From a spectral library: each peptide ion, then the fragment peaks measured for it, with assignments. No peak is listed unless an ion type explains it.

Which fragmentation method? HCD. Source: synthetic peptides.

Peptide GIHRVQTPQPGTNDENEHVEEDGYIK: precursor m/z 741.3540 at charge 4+
129.102   3% (y1-H2O)
143.118   4% (a2)
147.112   3% (y1)
226.118   12% (internal PQ)
346.203   8% (b6^2)
387.723   2% (b7-H2O^2)
396.727   15% (b7^2)
445.253   4% (b8^2)
464.272   3% (b4)
480.284   4% (y4)
500.279   4% (b9-H2O^2)
509.283   67% (b9^2)
577.805   2% (b11-NH3^2)
649.285   37% (y17^3)
670.989   3% (b18^3)
698.829   5% (y24^4)
722.326   3% (y12-H2O^2)
724.326   24% (y19^3)
731.330   4% (y12^2)
737.104   37% (parent-NH3^4)
737.351   52% (parent-NH3^4 iso1)
737.598   44% (parent-NH3^4 iso2)
758.013   6% (y20^3)
792.448   20% (b7)
845.861   3% (y14^2)
847.388   3% (b23^3)
853.394   5% (y7)
885.750   5% (y23^3)
896.388   6% (y15^2)
931.433   8% (y24^3)
952.461   2% (y8)
964.422   6% (y17-H2O^2)
964.910   8% (y17-NH3^2)
973.426   100% (y17^2)
1017.558   15% (b9)
Match probability: 99%